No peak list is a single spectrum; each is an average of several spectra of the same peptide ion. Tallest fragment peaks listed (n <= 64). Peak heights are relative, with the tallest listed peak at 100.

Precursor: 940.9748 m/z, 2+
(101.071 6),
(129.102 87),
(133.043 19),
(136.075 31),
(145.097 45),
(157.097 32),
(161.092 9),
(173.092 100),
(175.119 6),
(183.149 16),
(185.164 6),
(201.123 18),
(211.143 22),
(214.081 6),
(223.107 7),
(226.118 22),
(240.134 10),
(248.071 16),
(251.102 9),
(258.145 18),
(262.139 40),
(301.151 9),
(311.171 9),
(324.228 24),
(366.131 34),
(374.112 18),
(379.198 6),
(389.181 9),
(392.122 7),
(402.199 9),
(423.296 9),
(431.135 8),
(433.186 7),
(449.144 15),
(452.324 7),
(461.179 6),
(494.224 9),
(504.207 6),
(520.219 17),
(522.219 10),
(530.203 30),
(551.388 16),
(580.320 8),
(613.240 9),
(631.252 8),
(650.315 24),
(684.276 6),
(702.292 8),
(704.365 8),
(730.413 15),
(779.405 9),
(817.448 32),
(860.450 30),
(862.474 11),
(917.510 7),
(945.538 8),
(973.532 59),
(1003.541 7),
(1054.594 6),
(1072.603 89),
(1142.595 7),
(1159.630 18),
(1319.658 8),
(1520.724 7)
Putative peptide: GVSYDKPIIVSC(+57.02)GSGVTAA, confident, 99%
Formula: C81H133N21O28S
Theoretical neutral mass: 1879.9350 Da
Matched intensity: 76%
Bond coverage: 11 of 18
Organism: Escherichia coli
Matched peaks: 161.092: y_2 | 262.139: y_3 | 157.097: b_2 | 522.219: b_5 | 650.315: b_6 | 860.450: b_8 | 973.532: b_9 | 1072.603: b_10 | 1159.630: b_11 | 580.320: b_11++ | 1319.658: b_12 | 1520.724: b_15 | 226.118: b_3-H2O | 389.181: b_4-H2O | 504.207: b_5-H2O | 1054.594: b_10-H2O | 1142.595: b_11-NH3 | 129.102: a_2 | 494.224: a_5 | 945.538: a_9 | 145.097: int TA-CO | 173.092: int TA | 183.149: int PI-CO | 201.123: int VT | 211.143: int PI | 223.107: int SY-CO | 240.134: int GVT-H2O | 248.071: int SC(+57.02) | 251.102: int SY | 258.145: int GVT | 301.151: int GSGV | 324.228: int PII | 366.131: int SYD | 392.122: int SC(+57.02)GS | 423.296: int PIIV | 452.324: int KPII | 133.043: imm. C(cam) | 136.075: imm. Y

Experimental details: Species: Escherichia coli. Acquired with HCD fragmentation.